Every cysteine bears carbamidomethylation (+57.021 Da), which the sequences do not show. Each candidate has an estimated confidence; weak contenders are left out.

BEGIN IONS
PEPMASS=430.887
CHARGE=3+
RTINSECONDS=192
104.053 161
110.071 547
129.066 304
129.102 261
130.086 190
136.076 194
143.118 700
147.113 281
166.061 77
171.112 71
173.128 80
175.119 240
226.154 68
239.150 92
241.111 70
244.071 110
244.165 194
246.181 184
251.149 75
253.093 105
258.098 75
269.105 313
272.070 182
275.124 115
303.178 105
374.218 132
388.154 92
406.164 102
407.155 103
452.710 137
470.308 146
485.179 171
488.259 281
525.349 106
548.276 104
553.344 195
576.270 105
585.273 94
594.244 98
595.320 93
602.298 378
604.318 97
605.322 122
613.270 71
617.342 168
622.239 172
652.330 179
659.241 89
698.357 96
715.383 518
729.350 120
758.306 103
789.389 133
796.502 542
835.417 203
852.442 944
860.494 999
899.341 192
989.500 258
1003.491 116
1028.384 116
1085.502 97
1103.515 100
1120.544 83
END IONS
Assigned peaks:
y1 +R: 175.119
y2 +Q: 303.178
y3 +A: 374.218
y4 +N: 488.259
y5 +N: 602.298
y6 +L: 715.383
y7 +H: 852.442
y8 +H: 989.500
y9 +M: 1120.544
b2 +GL: 171.112
b5 +MHH: 576.270
y5-NH3: 585.273
y6-NH3: 698.357
y7-NH3: 835.417
y9-NH3: 1103.515
a2: 143.118
a5: 548.276
MHH internal: 406.164
Imm-M: 104.053
Imm-H: 110.071
Rank 1: GLMHHLNNAQR
Est. probability: 99%
Also possible: nothing close
Explained intensity: 41%
Bond coverage: 9 of 10
Measured neutral mass: 1289.639 Da
Stretches of unproven order: G1-L2

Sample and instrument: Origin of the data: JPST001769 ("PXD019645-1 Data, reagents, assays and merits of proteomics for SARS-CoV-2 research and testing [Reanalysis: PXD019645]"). Protein digestion was performed with trypsin. Spectrometer: Orbitrap Fusion Lumos.